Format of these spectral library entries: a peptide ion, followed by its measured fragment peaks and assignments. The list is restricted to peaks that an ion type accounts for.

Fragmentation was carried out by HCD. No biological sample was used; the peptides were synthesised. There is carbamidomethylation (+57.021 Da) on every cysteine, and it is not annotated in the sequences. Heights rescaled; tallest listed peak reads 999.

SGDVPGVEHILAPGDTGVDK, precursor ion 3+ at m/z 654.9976
110.0716 13 imm. H
117.0660 32 a2
129.1025 20 y1-H2O
145.0610 111 b2
147.1130 32 y1
155.0816 24 internal-PG
226.1192 16 internal-APG
242.0773 13 b3-H2O
244.1295 18 y2-H2O
251.1504 17 internal-HI
254.1497 28 internal-VPG
260.0877 999 b3
262.1397 83 y2
267.1090 21 internal-EH
270.1086 17 internal-PGD
331.1614 239 a4
341.1465 18 b4-H2O
359.1562 83 b4
380.1926 30 internal-EHI
383.1928 70 internal-PGVE
394.6930 85 y8^2+
418.2296 32 y4
435.2719 13 internal-HILA
519.2779 129 y5
520.2519 177 internal-PGVEH
527.2499 17 internal-PGDTGV
611.8248 32 y12^2+
633.3360 172 internal-PGVEHI
676.3535 16 y13^2+
691.3265 32 y7
754.3946 36 y15^2+
770.3665 23 y8-H2O
788.3790 342 y8
793.9125 32 y16-H2O^2+
802.9189 598 y16^2+
852.4523 32 y17^2+
859.4163 145 y9
909.9670 15 y18^2+
972.5010 160 y10
1085.5844 55 y11
1222.6423 33 y12
Probability: 99%